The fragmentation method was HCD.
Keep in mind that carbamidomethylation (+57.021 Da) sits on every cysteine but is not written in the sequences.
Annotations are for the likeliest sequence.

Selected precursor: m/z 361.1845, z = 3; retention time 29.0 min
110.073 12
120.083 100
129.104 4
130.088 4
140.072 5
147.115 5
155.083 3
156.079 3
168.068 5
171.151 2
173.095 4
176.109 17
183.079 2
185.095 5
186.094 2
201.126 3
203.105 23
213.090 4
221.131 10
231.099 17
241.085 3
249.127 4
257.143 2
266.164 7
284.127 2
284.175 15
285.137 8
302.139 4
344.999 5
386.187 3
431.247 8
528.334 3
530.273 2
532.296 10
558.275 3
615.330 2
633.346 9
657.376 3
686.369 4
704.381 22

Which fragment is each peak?
ion	m/z
imm(F)	120.083
internal-TT	203.105
y6	704.381
internal-TE	231.099
y2	284.175
imm(H)	110.073
a2	221.131
y4	532.296
y5	633.346
internal-FH	285.137
y3	431.247
y2-H2O	266.164
internal-TT-H2O	185.095
y1	147.115
y1-H2O	129.104
internal-AT	173.095
b2	249.127
internal-TE-H2O	213.090
y1-NH3	130.088
internal-TEA	302.139
y6-H2O	686.369
internal-TFH	386.187
internal-AT-H2O	155.083
internal-FH-CO	257.143
internal-TEA-H2O	284.127
y5-H2O	615.330

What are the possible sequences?
FTEATTFHK
How sure: 99%

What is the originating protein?
G-protein-signaling modulator 1 (GPSM1, Q86YR5), residues 225 to 233.